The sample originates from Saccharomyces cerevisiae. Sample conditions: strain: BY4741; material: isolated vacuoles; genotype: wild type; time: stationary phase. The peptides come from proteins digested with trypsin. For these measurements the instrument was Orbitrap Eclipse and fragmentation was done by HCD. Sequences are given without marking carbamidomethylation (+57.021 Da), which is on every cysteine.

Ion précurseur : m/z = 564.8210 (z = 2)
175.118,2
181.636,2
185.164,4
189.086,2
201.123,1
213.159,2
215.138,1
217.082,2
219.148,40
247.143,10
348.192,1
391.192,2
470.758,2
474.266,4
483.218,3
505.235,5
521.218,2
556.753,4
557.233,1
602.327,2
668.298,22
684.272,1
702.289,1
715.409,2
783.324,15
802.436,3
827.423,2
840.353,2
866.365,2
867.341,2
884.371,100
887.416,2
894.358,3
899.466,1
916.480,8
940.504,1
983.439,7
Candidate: VINSLQPTTR
Probability correct: 90%
PTMs: none | Calculated mass: 1127.6299 Da | Mass error: -2.1 ppm | Backbone bonds with an ion: 6 of 9 | Protein: Target of rapamycin complex 1 subunit TCO89 (TCO89, Q08921) | Species: Saccharomyces cerevisiae
Labelled peaks: [(175.118, "y1+"), (185.164, "a2+"), (213.159, "b2+"), (474.266, "y4+"), (602.327, "y5+"), (715.409, "y6+"), (802.436, "y7+"), (899.466, "y8-NH3+"), (916.480, "y8+")]
Looks chimeric with: FVTDYNSER, charge 2, m/z 565.76; its peaks: b2+ 247.143, b3+ 348.192, y3+ 391.192, y4+ 505.235, y5+ 668.298, y6+ 783.324, y7+ 884.371, y8+ 983.439